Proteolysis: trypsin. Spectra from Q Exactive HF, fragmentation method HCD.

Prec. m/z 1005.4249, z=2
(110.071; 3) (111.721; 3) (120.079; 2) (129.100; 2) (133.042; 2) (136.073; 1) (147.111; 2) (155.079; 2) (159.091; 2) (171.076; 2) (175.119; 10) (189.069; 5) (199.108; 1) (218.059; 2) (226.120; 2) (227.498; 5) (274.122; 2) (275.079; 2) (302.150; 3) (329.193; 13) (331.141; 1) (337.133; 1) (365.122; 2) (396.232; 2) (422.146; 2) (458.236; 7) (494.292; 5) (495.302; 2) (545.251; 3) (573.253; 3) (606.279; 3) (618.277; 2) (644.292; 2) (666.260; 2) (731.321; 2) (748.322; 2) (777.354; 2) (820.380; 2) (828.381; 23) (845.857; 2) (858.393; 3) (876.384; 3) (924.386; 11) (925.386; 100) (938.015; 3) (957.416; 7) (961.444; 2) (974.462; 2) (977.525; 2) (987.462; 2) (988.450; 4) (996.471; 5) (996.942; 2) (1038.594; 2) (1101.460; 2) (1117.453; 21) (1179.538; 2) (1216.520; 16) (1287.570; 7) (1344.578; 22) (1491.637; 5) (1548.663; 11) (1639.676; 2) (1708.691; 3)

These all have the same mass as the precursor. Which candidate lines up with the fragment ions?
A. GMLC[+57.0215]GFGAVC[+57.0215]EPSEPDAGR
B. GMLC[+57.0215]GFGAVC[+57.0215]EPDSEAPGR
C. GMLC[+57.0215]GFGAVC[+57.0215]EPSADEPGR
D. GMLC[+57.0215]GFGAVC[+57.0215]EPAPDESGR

Which one? C, GMLC[+57.0215]GFGAVC[+57.0215]EPSADEPGR. How many b and y ions match? 14 for A, 15 for B, 17 for C and 14 for D.

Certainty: secure
Assigned peaks:
- 120.079: F immonium
- 133.042: C(cam) immonium
- 155.079: int(PG)
- 175.119: y1
- 189.069: b2
- 218.059: int(C[+57.0215]G)
- 274.122: int(LC[+57.0215])
- 302.150: b3
- 329.193: y3
- 331.141: int(LC[+57.0215]G)
- 422.146: int(C[+57.0215]GFG)
- 458.236: y4
- 573.253: y5
- 644.292: y6
- 666.260: b6
- 731.321: y7
- 828.381: y8
- 845.857: y16-H2O²⁺
- 957.416: y9
- 1117.453: y10
- 1216.520: y11
- 1287.570: y12
- 1344.578: y13
- 1491.637: y14
- 1548.663: y15
- 1708.691: y16